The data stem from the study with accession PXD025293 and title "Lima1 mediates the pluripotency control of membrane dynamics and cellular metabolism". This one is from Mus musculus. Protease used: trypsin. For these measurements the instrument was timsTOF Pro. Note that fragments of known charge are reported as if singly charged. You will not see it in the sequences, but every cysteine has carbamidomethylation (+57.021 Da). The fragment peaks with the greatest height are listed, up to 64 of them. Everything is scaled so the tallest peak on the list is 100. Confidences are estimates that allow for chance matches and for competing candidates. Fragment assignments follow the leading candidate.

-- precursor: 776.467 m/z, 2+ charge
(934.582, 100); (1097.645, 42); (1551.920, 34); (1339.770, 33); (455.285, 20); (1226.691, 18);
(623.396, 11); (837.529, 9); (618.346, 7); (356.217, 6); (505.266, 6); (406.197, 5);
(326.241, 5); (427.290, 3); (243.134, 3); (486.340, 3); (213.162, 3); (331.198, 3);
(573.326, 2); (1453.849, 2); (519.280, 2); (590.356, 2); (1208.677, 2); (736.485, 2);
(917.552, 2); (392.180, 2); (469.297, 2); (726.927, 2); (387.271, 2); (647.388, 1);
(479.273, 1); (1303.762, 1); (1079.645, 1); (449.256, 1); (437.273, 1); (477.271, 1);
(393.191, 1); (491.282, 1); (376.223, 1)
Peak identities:
y(3) +VLR: 387.271
y(4) +V: 486.340
y(5) +H: 623.396
y(6) +L: 736.485
y(7) +T: 837.529
y(8) +P: 934.582
y(9) +Y: 1097.645
y(10) +E: 1226.691
y(11) +I: 1339.770
y(12)^2 +I: 726.927
b(2) +VI: 213.162
b(3) +I: 326.241
b(4) +E: 455.285
b(5) +Y: 618.346
y(8)-NH3: 917.552
y(9)-H2O: 1079.645
y(10)-H2O: 1208.677
b(4)-H2O: 437.273
a(4): 427.290
a(5): 590.356
precursor: 1551.920
internal IE: 243.134
internal IIE: 356.217
internal IEY: 406.197
internal IIEY: 519.280
internal PTLHVV: 647.388
Rank 1: VIIEYPTLHVVLR, 0.99
Source protein: Box C/D snoRNA protein 1 (Znhit6, Q3UFB2) | Protein positions: 425-437 | Taxon: Mus musculus | Neutral mass: 1550.919 Da | Order taken from the database: V11-R13